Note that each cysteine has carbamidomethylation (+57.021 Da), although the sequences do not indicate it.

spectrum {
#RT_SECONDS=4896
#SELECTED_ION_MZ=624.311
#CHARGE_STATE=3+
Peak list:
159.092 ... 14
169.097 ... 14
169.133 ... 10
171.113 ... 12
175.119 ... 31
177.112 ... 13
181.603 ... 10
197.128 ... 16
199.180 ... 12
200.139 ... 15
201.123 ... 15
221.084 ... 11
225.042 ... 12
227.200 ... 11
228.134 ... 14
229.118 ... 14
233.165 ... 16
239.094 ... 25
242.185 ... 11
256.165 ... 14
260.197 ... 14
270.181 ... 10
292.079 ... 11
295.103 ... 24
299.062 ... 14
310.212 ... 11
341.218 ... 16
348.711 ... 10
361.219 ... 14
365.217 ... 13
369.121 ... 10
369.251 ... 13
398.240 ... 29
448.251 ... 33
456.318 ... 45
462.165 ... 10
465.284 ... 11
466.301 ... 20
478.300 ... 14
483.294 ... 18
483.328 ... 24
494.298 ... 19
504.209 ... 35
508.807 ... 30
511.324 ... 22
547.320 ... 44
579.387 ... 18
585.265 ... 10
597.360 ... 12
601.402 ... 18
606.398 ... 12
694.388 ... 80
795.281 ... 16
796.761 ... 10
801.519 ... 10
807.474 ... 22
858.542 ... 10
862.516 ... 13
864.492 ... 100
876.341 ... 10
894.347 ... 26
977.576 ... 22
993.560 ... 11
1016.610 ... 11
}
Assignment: MCPGSFDVIGIFVSSVR [99%]
Mods: only the fixed ones; Molecular formula: C83H131N21O24S2; Theoretical neutral mass: 1869.9117 Da; Share of listed intensity explained: 37%; Cleavages seen: 10 of 16; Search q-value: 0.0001; Observed mass: 1869.911 Da
Marked peaks: 175.119 = y1, 361.219 = y3, 448.251 = y4, 547.320 = y5, 694.388 = y6, 807.474 = y7, 864.492 = y8, 977.576 = y9, 292.079 = b2, 795.281 = b7, 894.347 = b8, 876.341 = b8-18, 270.181 = internal-VIG, 504.209 = internal-PGSFD
Probably co-isolated: LDILTNLASAGSISLILR (3+, m/z 624.04): 229.118 = b2, 601.402 = y5, 801.519 = y7, 858.542 = y8, 1016.610 = y10

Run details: Sample: Drosophila melanogaster. Peptides were generated by digestion with trypsin. The instrument in this experiment was Orbitrap Eclipse; ions were fragmented by HCD.